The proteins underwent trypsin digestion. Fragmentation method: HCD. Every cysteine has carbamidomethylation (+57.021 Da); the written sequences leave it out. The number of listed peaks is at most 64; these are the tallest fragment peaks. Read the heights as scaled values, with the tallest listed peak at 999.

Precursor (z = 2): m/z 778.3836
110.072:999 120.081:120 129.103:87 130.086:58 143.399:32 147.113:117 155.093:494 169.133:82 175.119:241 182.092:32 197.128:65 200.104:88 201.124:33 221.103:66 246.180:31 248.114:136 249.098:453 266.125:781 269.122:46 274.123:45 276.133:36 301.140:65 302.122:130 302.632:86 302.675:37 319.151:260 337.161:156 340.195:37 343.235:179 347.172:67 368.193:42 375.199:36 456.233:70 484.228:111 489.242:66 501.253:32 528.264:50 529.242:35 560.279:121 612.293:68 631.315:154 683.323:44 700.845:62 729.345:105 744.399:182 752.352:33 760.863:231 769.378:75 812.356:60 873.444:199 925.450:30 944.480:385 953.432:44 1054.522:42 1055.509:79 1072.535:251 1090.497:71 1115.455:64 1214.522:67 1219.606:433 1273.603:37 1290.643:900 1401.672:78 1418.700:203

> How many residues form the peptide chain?
A total of 14 residues.

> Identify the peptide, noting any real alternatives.
HQAFQAELAANAER (confident, 99%)

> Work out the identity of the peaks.
y(1)	175.12
y(3)	375.20
y(4)	489.24
y(5)	560.28
y(6)	631.32
y(7)	744.40
y(8)	873.44
y(9)	944.48
y(10)	1072.54
y(11)	1219.61
y(12)	1290.64
y(13)	1418.70
b(2)	266.13
b(3)	337.16
b(4)	484.23
b(5)	612.29
b(6)	683.32
b(8)	925.45
y(10)-H2O	1054.52
y(10)-NH3	1055.51
y(10)-NH3++	528.26
y(13)-NH3	1401.67
y(13)-H2O++	700.85
b(2)-H2O	248.11
b(2)-NH3	249.10
b(3)-H2O	319.15
a(4)	456.23
precursor-H2O++	769.38
int(QA)	200.10
int(FQ)	276.13
int(QAF)	347.17
imm. H	110.07
imm. F	120.08